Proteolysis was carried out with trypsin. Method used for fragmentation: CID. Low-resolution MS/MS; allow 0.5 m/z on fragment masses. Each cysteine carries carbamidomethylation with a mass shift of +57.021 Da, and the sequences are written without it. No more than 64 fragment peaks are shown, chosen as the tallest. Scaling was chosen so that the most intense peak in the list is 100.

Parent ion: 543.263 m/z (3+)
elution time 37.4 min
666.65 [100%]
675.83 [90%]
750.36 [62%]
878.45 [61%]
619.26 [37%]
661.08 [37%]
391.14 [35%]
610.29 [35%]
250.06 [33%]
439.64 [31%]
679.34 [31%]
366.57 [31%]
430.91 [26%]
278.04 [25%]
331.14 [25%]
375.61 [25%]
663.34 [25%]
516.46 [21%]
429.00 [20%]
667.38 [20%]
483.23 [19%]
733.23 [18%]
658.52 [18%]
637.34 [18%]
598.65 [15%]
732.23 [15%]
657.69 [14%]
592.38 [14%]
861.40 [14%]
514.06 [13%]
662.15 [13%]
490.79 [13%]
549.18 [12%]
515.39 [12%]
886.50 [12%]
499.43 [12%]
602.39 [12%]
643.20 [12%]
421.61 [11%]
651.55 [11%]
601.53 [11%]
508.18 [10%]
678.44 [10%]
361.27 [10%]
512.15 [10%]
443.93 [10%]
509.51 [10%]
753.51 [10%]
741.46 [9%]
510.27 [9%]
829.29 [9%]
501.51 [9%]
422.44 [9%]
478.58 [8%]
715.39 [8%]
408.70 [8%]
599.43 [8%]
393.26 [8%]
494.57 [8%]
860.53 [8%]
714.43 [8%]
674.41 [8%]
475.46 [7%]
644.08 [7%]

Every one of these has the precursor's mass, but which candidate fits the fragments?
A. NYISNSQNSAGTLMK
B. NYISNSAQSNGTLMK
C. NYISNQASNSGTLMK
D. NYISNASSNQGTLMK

B, NYISNSAQSNGTLMK.

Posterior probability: 99%
Identified fragments: y13++ or b13++ 675.83; y7 or b7 750.36; y8 878.45; y12++ or b12++ 619.26; b3 or y3 391.14; b12-H2O++ or y12-H2O++ 610.29; a2 250.06; y8++ or b8++ 439.64; b6 679.34; b2 or y2 278.04; y7++ or b7++ 375.61; y6 663.34; b9++ 483.23; y8-NH3 or b8-NH3 861.40; y5 549.18; b14++ 741.46; y9++ 475.46